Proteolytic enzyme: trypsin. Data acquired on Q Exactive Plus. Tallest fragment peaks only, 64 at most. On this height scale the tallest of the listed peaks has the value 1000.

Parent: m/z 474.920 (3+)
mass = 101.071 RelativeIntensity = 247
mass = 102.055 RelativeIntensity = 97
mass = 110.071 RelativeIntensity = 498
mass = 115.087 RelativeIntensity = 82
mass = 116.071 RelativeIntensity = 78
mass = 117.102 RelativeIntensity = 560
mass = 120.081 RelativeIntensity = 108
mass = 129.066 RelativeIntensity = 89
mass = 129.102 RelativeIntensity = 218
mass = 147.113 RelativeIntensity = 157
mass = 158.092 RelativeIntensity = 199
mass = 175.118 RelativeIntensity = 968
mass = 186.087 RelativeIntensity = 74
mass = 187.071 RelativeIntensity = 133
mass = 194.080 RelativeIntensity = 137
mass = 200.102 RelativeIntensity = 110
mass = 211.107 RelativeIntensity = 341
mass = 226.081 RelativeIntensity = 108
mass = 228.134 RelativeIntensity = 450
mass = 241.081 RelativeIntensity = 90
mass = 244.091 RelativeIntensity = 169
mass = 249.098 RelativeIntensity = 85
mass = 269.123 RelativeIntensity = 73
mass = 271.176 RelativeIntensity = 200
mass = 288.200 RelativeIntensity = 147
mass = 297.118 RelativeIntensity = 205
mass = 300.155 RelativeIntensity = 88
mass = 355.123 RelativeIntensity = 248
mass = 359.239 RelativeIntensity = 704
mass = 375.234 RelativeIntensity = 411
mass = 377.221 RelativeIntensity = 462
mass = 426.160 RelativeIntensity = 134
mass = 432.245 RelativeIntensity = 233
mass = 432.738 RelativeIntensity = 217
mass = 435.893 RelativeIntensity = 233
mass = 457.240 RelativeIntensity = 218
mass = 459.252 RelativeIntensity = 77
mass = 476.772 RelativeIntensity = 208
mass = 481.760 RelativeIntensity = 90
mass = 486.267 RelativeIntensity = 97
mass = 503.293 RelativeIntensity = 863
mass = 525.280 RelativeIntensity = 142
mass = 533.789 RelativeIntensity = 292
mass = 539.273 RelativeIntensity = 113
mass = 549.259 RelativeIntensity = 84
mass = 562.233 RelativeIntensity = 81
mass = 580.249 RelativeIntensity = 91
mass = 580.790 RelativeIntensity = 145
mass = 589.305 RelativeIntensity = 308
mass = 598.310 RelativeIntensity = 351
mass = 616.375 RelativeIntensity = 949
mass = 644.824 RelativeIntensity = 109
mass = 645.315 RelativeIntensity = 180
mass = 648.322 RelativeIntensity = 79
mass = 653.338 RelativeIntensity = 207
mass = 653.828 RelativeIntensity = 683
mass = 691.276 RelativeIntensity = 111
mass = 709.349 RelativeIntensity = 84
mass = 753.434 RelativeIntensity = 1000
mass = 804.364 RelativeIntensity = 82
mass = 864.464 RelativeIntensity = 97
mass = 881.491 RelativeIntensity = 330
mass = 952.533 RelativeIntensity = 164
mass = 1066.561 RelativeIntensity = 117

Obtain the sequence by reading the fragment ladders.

A neutral mass of 1421.738 Da follows from the precursor at m/z 474.920 with charge 3+.

y-ion series, C-terminus onward, starting at 19.018 (water plus a proton):
y1 175.118: +156.100 = R
y2 288.200: +113.082 = L/I
y3 375.234: +87.034 = S
y4 503.293: +128.059 = Q
y5 616.375: +113.082 = L/I
y6 753.434: +137.059 = H
y7 881.491: +128.057 = Q
y8 952.533: +71.042 = A
From the last y ion up to MH+: 470.21 = a gap (residues unknown)

Putting the steps together: [470.21]AQHLQSLR. This is not a full sequence. Mass does not tell L from I, so L stands for either.

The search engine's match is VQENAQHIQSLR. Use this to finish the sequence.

- VQEN: calculated 470.213, observed 470.21
Its calculated mass is 1421.738 Da, and the precursor gives 1421.738.

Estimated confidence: confident
What each peak is: [(101.071, "immonium Q"), (102.055, "immonium E"), (110.071, "immonium H"), (158.092, "y1-17"), (175.118, "y1"), (186.087, "internal NA"), (200.102, "internal AQ"), (211.107, "b2-17"), (226.081, "internal EN-18"), (228.134, "b2"), (244.091, "internal EN"), (271.176, "y2-17"), (288.200, "y2"), (375.234, "y3"), (377.221, "y6^2"), (432.245, "y7-18^2"), (432.738, "y7-17^2"), (476.772, "y8^2"), (486.267, "y4-17"), (503.293, "y4"), (525.280, "y9-17^2"), (533.789, "y9^2"), (589.305, "y10-18^2"), (598.310, "y10^2"), (616.375, "y5"), (653.338, "y11-18^2"), (653.828, "y11-17^2"), (753.434, "y6"), (864.464, "y7-17"), (881.491, "y7"), (952.533, "y8")]